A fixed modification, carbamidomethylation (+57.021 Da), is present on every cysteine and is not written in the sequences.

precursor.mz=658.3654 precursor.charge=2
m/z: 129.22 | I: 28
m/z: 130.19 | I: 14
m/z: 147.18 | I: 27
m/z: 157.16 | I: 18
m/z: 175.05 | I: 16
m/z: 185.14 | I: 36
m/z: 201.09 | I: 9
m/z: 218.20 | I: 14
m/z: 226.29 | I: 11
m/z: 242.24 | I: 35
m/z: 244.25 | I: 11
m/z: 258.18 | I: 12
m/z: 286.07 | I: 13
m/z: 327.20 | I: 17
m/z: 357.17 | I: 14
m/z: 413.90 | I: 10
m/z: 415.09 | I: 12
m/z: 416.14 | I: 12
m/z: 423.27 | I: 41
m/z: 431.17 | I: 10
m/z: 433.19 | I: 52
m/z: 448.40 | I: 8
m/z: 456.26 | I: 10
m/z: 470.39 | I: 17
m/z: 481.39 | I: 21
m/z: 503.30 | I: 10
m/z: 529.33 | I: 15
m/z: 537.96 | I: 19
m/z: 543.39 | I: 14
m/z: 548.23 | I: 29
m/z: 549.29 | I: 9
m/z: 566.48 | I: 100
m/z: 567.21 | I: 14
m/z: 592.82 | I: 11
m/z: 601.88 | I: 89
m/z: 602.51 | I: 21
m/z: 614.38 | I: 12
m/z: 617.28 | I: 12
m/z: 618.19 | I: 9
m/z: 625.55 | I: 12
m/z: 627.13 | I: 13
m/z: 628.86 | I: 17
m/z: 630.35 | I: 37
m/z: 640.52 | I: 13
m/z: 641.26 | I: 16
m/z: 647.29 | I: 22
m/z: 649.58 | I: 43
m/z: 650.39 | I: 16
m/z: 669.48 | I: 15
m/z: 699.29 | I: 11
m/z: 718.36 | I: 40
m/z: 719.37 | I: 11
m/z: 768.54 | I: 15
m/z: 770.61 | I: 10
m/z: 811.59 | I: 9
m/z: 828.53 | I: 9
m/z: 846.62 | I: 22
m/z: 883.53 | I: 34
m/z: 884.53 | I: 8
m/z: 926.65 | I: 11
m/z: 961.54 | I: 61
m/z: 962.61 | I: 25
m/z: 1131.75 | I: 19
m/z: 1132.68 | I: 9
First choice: IAGLDKAVDQSAK
How sure: very strong
Modifications: none | Molecular formula: C56H98N16O20 | Calculated mass: 1314.7143 Da | Mass error: +1.5 ppm | Share of listed intensity explained: 64% | Backbone bonds with an ion: 11 of 12 | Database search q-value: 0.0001 | Neutral mass: 1314.716 Da | Order taken from the database: Q10-S11
Peak annotations: y1 147.18, y2 218.20, y4 433.19, y5 548.23, y6 647.29, y7 718.36, y8 846.62, y9 961.54, y9++ 481.39, y10++ 537.96, y11 1131.75, y11++ 566.48, y12++ 601.88, b2 185.14, b3 242.24, b5 470.39, b7 669.48, b8 768.54, b9 883.53, y1-H2O 129.22, y2-NH3 201.09, y8-H2O 828.53, a2 157.16, a4 327.20, precursor-H2O++ 649.58, y5 isotope 549.29, y7 isotope 719.37, b9 isotope 884.53, y9 isotope 962.61, y11 isotope 1132.68

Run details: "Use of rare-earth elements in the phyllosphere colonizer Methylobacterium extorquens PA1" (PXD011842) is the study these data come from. Material from Methylorubrum extorquens PA1 was analysed. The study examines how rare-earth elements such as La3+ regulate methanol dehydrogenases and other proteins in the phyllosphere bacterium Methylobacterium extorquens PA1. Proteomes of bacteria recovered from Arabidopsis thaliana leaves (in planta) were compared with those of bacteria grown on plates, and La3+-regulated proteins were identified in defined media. Conditions of this sample: strain: PA1; material: bacterial cells. Digestion protease: trypsin. Measured on Orbitrap Fusion (HCD). Fragments were measured at unit resolution, so match them within 0.5 m/z.